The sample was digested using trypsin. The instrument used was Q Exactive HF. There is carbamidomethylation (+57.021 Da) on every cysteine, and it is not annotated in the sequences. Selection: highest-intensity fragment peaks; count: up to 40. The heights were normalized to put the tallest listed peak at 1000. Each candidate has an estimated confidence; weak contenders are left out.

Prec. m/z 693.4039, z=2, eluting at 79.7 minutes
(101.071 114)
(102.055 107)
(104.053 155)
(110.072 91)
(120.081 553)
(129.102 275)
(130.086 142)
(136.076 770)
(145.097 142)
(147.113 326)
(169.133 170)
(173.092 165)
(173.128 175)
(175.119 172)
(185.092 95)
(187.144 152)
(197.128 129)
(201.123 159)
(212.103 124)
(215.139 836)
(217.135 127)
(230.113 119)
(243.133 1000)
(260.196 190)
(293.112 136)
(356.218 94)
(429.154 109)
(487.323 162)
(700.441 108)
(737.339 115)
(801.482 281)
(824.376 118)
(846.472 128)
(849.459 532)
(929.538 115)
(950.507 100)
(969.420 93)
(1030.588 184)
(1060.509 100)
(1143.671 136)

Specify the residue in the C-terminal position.
K, lysine.

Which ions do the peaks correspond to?
243.133 = b2, 215.139 = a2, 147.113 = y1, 801.482 = y7, 129.102 = y1-H2O, 260.196 = y2, 1030.588 = y9, 487.323 = y4, 130.086 = y1-NH3, 1143.671 = y10, 212.103 = internal TQ-H2O, 230.113 = internal TQ, 929.538 = y8, 101.071 = immonium Q, 700.441 = y6, 102.055 = immonium E, 356.218 = b3

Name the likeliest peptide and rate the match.
LELTQTNVNILK (almost certain, 99%)

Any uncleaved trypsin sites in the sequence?
No.

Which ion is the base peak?
The ion b2 gives the peak at m/z 243.133; it corresponds to the first 2 residues (LE), charge 1+.